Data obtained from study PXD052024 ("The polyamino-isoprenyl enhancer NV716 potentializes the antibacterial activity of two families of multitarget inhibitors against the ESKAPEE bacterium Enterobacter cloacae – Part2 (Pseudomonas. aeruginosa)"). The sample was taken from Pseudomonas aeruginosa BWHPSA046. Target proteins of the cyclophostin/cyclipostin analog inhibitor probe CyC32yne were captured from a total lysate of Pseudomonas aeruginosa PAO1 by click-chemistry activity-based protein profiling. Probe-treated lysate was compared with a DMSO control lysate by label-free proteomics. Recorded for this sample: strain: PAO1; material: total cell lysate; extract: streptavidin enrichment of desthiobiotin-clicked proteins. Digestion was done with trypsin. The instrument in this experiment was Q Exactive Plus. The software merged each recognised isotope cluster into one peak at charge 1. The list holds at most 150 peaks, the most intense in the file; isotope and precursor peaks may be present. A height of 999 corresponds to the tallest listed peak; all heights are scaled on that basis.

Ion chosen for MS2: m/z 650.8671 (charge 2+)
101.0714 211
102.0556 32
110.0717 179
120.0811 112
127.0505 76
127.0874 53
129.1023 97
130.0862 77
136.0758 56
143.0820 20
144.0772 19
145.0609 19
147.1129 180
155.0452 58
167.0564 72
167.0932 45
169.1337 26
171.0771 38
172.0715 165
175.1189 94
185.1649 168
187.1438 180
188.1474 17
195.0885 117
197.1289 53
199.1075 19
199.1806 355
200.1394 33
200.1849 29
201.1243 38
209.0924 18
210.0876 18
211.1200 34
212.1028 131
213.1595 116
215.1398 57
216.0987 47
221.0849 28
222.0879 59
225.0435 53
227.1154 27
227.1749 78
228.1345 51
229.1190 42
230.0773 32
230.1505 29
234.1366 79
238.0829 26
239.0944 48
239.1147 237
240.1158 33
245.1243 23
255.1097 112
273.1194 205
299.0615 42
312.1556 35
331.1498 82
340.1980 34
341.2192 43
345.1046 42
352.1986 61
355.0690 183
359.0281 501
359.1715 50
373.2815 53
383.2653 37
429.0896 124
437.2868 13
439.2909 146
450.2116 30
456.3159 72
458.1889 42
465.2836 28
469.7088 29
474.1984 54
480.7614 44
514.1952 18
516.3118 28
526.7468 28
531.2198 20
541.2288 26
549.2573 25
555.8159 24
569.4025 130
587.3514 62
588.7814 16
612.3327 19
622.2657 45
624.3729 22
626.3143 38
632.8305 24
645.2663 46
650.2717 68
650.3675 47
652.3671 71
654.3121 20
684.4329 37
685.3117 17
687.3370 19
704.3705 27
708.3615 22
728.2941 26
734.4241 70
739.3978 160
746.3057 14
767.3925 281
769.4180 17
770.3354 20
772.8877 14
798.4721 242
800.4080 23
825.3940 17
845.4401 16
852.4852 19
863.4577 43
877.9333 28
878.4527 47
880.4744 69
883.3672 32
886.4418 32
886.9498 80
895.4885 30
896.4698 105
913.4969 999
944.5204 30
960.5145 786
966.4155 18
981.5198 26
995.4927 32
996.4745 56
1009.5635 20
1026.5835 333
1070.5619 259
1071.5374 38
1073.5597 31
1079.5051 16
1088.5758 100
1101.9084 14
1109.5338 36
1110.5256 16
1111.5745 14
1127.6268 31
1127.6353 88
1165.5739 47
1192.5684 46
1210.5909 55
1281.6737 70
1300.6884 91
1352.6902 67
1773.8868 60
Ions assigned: 175.1189 is y1 +R | 516.3118 is y4 +ELV | 587.3514 is y5 +A | 734.4241 is y6 +F | 863.4577 is y7 +E | 960.5145 is y8 +P | 480.7614 is y8^2+ | 1088.5758 is y9 +Q | 213.1595 is b2 +IV | 341.2192 is b3 +Q | 1070.5619 is y9-18 | 1071.5374 is y9-17 | 185.1649 is a2 | 101.0714 is Imm-Q | 102.0556 is Imm-E | 120.0811 is Imm-F
Top hit: IVQPEFAELVR (very high, 99%)
Formula: C60H97N15O17
Calculated monoisotopic mass: 1299.7187 Da
Error: +0.7 ppm
Intensity explained: 19%
Bond coverage: 7 of 10
Organism: Pseudomonas aeruginosa
Measured neutral mass: 1299.720 Da